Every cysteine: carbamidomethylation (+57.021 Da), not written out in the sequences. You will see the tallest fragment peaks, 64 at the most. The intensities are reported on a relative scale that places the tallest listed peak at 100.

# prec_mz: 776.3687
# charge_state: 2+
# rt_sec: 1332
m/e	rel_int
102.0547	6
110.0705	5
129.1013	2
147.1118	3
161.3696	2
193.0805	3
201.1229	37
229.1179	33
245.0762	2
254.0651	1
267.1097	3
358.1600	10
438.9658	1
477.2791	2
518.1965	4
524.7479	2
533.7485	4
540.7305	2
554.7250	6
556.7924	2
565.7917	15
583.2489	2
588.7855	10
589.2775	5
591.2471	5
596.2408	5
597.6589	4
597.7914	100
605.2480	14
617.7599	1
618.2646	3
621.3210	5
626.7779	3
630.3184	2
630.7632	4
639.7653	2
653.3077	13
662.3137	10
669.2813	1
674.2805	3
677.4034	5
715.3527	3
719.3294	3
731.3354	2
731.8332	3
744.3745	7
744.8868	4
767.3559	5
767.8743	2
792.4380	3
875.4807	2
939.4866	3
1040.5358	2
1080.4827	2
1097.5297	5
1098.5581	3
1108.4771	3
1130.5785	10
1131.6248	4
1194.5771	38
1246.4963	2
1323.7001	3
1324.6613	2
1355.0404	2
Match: DLEPGTM[Oxidation]DSIRSSK
Conf.: 90%
Mods: oxidation on M7
Formula: C62H106N18O26S
Theoretical neutral mass: 1550.7246 Da
Backbone bonds with an ion: 5 of 13
Protein match: Tubulin beta-1 chain (TUBB1, Q9H4B7)
Location: 67-80
Taxon: Homo sapiens
What each peak is:
| m/z | ion |
|---|---|
| 102.05 | imm. E |
| 129.10 | y1-H2O |
| 147.11 | y1 |
| 201.12 | a2 |
| 229.12 | b2 |
| 358.16 | b3 |
| 477.28 | y4 |
| 565.79 | y11-CH4SO^2 |
| 588.79 | y11-H2O^2 |
| 589.28 | y11-NH3^2 |
| 597.79 | y11^2 |
| 630.32 | y12-CH4SO^2 |
| 653.31 | y12-H2O^2 |
| 662.31 | y12^2 |
| 744.37 | precursor-CH4SO^2 |
| 767.36 | precursor-H2O^2 |
| 1097.53 | y10 |
| 1130.58 | y11-CH4SO |
| 1194.58 | y11 |

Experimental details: The sample originates from Homo sapiens. The data were collected using HCD fragmentation.